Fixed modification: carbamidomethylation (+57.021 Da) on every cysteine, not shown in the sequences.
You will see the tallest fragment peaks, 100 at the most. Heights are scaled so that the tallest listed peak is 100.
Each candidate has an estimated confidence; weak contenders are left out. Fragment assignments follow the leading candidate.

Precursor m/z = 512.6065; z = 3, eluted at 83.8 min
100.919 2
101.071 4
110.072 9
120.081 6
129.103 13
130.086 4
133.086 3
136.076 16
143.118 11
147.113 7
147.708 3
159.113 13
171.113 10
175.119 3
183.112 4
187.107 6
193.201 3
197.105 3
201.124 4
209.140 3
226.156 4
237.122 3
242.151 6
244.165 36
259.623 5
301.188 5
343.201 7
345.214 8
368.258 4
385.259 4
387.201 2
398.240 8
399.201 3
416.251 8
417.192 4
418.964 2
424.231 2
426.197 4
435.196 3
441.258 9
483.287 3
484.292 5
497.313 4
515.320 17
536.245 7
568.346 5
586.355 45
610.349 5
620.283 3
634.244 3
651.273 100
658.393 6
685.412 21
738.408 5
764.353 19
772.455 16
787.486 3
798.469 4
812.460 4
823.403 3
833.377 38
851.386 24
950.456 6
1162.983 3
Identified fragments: 147.113 is y1 +K; 244.165 is y2 +P; 345.214 is y3 +T; 416.251 is y4 +A; 515.320 is y5 +V; 586.355 is y6 +A; 685.412 is y7 +V; 772.455 is y8 +S; 435.196 is b3 +RDY; 536.245 is b4 +T; 651.273 is b5 +D; 764.353 is b6 +I; 851.386 is b7 +S; 426.197 is b7++; 950.456 is b8 +V; 129.103 is y1-H2O; 130.086 is y1-NH3; 226.156 is y2-H2O; 398.240 is y4-H2O; 497.313 is y5-H2O; 568.346 is y6-H2O; 417.192 is b3-H2O; 259.623 is b4-H2O++; 634.244 is b5-NH3; 833.377 is b7-H2O; 143.118 is int VA-CO; 159.113 is int SV-CO; 171.113 is int VA; 183.112 is int IS-H2O; 187.107 is int SV; 201.124 is int IS; 242.151 is int AVA; 136.076 is immonium Y
Sequences that fit:
* RDYTDISVAVATPK - secure
Chemical formula: C67H110N18O23 | Explained intensity: 79% | Bond coverage: 11 of 13 | Protein: Dihydrolipoyllysine-residue succinyltransferase component of 2-oxoglutarate dehydrogenase complex, mitochondrial (KGD2, P19262) | Residues: 323-336 | Measured neutral mass: 1534.798 Da | Peptide ends: one end was not made by the enzyme | Residues the ladder does not order: R1-Y3

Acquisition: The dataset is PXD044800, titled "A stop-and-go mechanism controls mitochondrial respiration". The sample analysed here came from Saccharomyces cerevisiae. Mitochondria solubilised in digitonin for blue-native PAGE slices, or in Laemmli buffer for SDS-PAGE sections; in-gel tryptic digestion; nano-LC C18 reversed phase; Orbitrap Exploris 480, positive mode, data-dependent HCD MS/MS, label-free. Recorded for this sample: material: mitochondria. Digestion enzyme: trypsin. Instrument of acquisition: Orbitrap Exploris 480.